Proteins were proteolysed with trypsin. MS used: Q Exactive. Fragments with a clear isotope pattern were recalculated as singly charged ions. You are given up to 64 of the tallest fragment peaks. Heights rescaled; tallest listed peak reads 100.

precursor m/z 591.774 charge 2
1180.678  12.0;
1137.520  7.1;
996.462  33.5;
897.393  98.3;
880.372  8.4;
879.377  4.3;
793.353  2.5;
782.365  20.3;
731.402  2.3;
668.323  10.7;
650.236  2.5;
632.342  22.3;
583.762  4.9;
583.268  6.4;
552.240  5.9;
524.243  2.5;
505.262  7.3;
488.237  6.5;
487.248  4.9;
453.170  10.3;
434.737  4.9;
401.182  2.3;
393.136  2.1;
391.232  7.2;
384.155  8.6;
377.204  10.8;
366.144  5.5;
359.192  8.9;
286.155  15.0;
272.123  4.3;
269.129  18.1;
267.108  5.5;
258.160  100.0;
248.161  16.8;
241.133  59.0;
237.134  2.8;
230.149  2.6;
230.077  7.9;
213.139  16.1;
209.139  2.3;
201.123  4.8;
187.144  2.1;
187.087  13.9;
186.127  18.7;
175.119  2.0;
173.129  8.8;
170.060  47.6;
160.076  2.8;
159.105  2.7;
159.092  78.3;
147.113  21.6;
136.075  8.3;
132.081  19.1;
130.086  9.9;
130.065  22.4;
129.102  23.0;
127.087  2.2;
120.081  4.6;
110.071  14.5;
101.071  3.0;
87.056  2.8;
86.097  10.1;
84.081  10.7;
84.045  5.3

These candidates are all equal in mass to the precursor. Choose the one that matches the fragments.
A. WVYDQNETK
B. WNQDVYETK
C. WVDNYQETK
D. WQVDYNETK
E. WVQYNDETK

It is C, WVDNYQETK. Matched b and y ions per candidate: 6 for A, 4 for B, 10 for C, 4 for D and 6 for E.

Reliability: confident, 99%
Ions assigned:
84.05 → E-H2O immonium
84.08 → K-NH3 immonium
87.06 → N immonium
101.07 → Q immonium
129.10 → y1-H2O
130.09 → y1-NH3
136.08 → Y immonium
147.11 → y1
159.09 → W immonium
230.08 → int(DN)
230.15 → y2-H2O
248.16 → y2
258.16 → a2
286.16 → b2
359.19 → y3-H2O
377.20 → y3
401.18 → b3
487.25 → y4-H2O
488.24 → y4-NH3
505.26 → y4
668.32 → y5
782.37 → y6
879.38 → y7-H2O
880.37 → y7-NH3
897.39 → y7
996.46 → y8